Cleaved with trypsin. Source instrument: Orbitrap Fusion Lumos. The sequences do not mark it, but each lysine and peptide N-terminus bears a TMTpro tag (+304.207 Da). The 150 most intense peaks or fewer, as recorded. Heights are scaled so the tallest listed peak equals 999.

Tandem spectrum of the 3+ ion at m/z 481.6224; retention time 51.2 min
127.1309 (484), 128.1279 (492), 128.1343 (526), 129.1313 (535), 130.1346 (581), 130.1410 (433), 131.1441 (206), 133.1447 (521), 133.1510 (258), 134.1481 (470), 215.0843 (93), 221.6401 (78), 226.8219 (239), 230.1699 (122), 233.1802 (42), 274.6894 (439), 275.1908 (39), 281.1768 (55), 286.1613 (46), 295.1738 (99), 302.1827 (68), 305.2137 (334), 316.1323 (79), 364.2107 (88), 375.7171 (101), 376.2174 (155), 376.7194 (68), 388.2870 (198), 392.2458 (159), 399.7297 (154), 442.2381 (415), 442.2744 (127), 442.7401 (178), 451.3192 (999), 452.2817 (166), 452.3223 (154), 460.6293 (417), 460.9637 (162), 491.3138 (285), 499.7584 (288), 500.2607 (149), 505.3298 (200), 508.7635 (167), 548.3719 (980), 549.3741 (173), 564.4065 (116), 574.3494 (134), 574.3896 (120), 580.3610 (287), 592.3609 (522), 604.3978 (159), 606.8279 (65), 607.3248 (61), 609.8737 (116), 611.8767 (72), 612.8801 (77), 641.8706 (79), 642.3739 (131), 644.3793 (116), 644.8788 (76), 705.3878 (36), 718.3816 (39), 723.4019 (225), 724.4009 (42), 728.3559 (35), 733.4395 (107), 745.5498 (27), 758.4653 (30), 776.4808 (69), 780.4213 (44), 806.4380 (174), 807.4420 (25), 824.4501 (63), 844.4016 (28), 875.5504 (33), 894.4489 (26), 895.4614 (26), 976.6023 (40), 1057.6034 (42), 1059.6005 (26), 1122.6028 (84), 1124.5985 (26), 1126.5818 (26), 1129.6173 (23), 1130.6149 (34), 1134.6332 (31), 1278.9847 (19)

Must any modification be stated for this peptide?
No, nothing to report.

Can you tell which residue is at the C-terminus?
Lysine (K).

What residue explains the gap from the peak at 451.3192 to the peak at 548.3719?
The residue mass of proline (P) is 97.0528, which matches the gap of 97.0527.

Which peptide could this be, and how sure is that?
SVTMTAPK (confidence 99%)

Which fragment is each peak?
451.3192: y(1), 548.3719: y(2), 274.6894: y(2)++, 392.2458: b(1), 491.3138: b(2), 592.3609: b(3), 723.4019: b(4), 824.4501: b(5), 574.3494: b(3)-H2O, 705.3878: b(4)-H2O, 806.4380: b(5)-H2O, 305.2137: tag ion, 127.1309: reporter, 128.1279: reporter, 128.1343: reporter, 129.1313: reporter, 130.1346: reporter, 130.1410: reporter, 131.1441: reporter, 133.1447: reporter, 133.1510: reporter, 134.1481: reporter, 275.1908: y(2)++ 13C, 452.3223: y(1) 13C, 549.3741: y(2) 13C, 724.4009: b(4) 13C, 807.4420: b(5)-H2O 13C

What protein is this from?
23S rRNA methyltransferase (Bd1632, Q6MMJ6), residues 60 to 67.

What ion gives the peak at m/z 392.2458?
For m/z 392.2458, the assignment is b(1): the first residue (S), charge 1+.

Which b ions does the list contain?
b1, b2, b3, b4 and b5.